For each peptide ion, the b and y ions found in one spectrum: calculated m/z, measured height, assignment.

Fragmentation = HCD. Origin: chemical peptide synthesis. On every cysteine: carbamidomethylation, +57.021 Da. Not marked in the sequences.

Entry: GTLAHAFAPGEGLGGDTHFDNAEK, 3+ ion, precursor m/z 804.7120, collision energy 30
147.113 380 (y1+)
276.155 110 (y2+)
347.193 100 (y3+)
430.698 80 (y7++)
461.235 350 (y4+)
480.257 130 (b5+)
481.222 90 (y8++)
551.294 310 (b6+)
595.757 260 (y11++)
680.810 130 (y13++)
698.362 310 (b7+)
723.331 400 (y6+)
769.399 769 (b8+)
822.368 999 (y16++)
845.403 90 (b18++)
857.887 100 (y17++)
860.390 310 (y7+)
931.421 110 (y18++)
966.940 90 (y19++)
1035.469 120 (y20++)
1052.516 70 (b11+)
1109.537 350 (b12+)
1133.486 100 (y10+)
1190.507 669 (y11+)

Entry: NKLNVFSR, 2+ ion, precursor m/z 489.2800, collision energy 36
175.119 130 (y1+)
243.145 130 (b2+)
262.151 50 (y2+)
356.229 130 (b3+)
409.219 160 (y3+)
432.259 70 (y7++)
508.288 160 (y4+)
622.331 889 (y5+)
735.415 999 (y6+)
863.510 20 (y7+)

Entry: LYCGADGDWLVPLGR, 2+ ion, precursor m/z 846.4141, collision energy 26
232.140 30 (y2+)
277.155 50 (b2+)
437.185 60 (b3+)
442.277 999 (y4+)
541.346 140 (y5+)
565.244 20 (b5+)
654.430 70 (y6+)
680.271 20 (b6+)
708.340 90 (y13++)
789.872 10 (y14++)
840.509 80 (y7+)
852.319 30 (b8+)
955.536 20 (y8+)
1012.557 90 (y9+)
1038.399 30 (b9+)
1127.584 110 (y10+)
1151.483 40 (b10+)
1198.621 30 (y11+)
1250.551 70 (b11+)
1255.643 120 (y12+)
1415.674 50 (y13+)

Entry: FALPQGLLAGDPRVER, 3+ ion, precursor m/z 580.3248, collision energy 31
175.119 70 (y1+)
219.113 330 (b2+)
328.696 999 (y5++)
332.197 40 (b3+)
450.238 20 (y8++)
506.780 30 (y9++)
563.322 30 (y10++)
591.833 160 (y11++)
655.862 90 (y12++)
656.384 310 (y5+)
704.389 739 (y13++)
760.931 70 (y14++)
796.449 30 (y15++)
899.469 10 (y8+)

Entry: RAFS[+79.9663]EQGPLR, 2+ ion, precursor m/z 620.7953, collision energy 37
175.119 999 (y1+)
228.146 70 (b2+)
288.203 60 (y2+)
375.214 150 (b3+)
385.256 120 (y3+)
442.277 240 (y4+)
570.336 400 (y5+)
699.378 120 (y6+)
856.335 90 (b7+)

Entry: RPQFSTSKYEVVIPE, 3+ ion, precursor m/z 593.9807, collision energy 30
148.060 50 (y1+)
245.113 999 (y2+)
254.161 10 (b2+)
358.197 20 (y3+)
529.288 10 (b4+)
548.283 20 (b9++)
612.804 90 (b10++)
616.320 10 (b5+)
662.338 180 (b11++)
711.872 130 (b12++)
717.368 40 (b6+)
768.414 60 (b13++)
804.400 40 (b7+)
932.495 30 (b8+)
1095.558 20 (b9+)
1224.601 10 (b10+)

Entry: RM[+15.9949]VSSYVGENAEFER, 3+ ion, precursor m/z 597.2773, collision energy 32
175.119 210 (y1+)
226.119 30 (y3++)
304.162 50 (y2+)
403.212 40 (b3+)
451.230 250 (y3+)
490.244 30 (b4+)
577.276 340 (b5+)
580.273 410 (y4+)
605.780 90 (b11++)
651.310 270 (y5+)
740.340 999 (b6+)
765.353 490 (y6+)
839.408 220 (b7+)
894.395 200 (y7+)
896.429 220 (b8+)
951.417 759 (y8+)
1025.472 40 (b9+)
1050.485 50 (y9+)

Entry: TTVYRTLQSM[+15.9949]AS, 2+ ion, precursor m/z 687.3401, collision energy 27
177.087 190 (y2+)
203.103 360 (b2+)
324.122 220 (y3+)
411.154 280 (y4+)
482.267 120 (b8++)
525.783 240 (b9++)
599.300 150 (b10++)
621.336 370 (b5+)
634.819 150 (b11++)
835.467 340 (b7+)
909.446 170 (y8+)
963.526 999 (b8+)
1050.558 240 (b9+)
1072.509 270 (y9+)
1197.593 160 (b10+)

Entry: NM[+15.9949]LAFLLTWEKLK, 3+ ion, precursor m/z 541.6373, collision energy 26
147.113 60 (y1+)
262.086 370 (b2+)
352.211 60 (y5++)
375.170 90 (b3+)
402.734 260 (y6++)
446.207 50 (b4+)
459.276 140 (y7++)
515.818 50 (y8++)
517.334 110 (y4+)
589.353 310 (y9++)
593.275 140 (b5+)
624.871 899 (y10++)
681.413 999 (y11++)
703.414 310 (y5+)
706.359 170 (b6+)
754.931 100 (y12++)
804.461 410 (y6+)
819.443 60 (b7+)
917.545 150 (y7+)
1030.630 30 (y8+)
1177.698 30 (y9+)